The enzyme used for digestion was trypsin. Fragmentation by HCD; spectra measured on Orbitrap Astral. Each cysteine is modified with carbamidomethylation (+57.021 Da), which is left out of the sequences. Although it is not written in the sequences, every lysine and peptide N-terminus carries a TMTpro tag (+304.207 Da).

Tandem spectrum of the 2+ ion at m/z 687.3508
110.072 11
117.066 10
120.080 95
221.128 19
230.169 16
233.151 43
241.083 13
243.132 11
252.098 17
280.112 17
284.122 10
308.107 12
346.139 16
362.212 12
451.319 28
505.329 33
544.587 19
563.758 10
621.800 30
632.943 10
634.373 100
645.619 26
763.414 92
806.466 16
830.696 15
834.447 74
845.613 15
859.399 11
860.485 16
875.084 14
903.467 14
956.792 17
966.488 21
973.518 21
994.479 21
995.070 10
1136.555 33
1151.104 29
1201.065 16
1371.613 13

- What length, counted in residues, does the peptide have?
  Number of residues: 9.

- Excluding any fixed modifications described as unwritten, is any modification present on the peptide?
  No modifications to list.

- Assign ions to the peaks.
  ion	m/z
Imm-F	120.080
y2	233.151
int IE	243.132
int CF-28	280.112
int CF	308.107
y3-18	362.212
b2	505.329
b3	634.373
b4	763.414
b5	834.447
a6	966.488
b6	994.479

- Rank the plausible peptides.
  SIEEACFTL
Reliability: 0.99

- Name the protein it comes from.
  Microtubule-associated protein 1B (MAP1B, P46821), residues 377 to 385.

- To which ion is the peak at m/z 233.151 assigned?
  mz=233.151; ion=y2; description=the last 2 residues (TL), charge 1+

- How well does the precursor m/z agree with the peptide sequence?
  The calculated value is m/z 687.3507, and the resulting error is +0.1 ppm.

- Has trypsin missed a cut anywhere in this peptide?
  No missed cleavages.